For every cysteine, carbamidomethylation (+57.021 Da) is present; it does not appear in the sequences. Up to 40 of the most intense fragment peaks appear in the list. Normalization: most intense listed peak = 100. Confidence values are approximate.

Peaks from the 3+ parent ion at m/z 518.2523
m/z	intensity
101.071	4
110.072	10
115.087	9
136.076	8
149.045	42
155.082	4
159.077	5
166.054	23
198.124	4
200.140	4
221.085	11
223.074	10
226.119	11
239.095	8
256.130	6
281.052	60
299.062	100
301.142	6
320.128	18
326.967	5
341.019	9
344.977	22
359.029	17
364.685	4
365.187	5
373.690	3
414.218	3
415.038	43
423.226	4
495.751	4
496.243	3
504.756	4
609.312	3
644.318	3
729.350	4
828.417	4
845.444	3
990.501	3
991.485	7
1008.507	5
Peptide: QVHPFHVYPQPGM(ox)
Confidence in the match: high
Mods: oxidation on M13
Calculated monoisotopic mass: 1551.7293 Da
Matched intensity: 29%
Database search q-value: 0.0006
From protein: BAG family molecular chaperone regulator 3 (BAG3, O95817)
Protein positions: 107-119
Taxon: Homo sapiens
Measured neutral mass: 1551.735 Da
Peptide ends: one end was not made by the enzyme
Ion assignments:
- y1, 166.054
- y3, 320.128
- immonium H, 110.072
- y2, 223.074
- immonium Y, 136.076
- b8-17, 991.485
- y3-64, 256.130
- b8, 1008.507
- y2-64, 159.077
- b6-17, 729.350
- b7-17, 828.417
- a2, 200.140
- b6-18^2+, 364.685
- b8-18^2+, 495.751
- b8^2+, 504.756
- b7^2+, 423.226
- a1, 101.071
- b8-17^2+, 496.243
- b7-18^2+, 414.218
- b8-18, 990.501
- b6^2+, 373.690
- b5, 609.312
- PFHVY internal, 644.318
- b7, 845.444

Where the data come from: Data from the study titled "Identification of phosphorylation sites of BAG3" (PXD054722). The biological source of the sample is Homo sapiens. Recorded for this sample: strain: HEK293; material: cells; genotype: BAG3-FLAG + CaMKIIβ(D-S)-Myc overexpression; extract: anti-FLAG immunoprecipitate, BAG3 gel band, trypsin digest. Protease for the digest: trypsin. How were the spectra acquired? On Q Exactive, using HCD.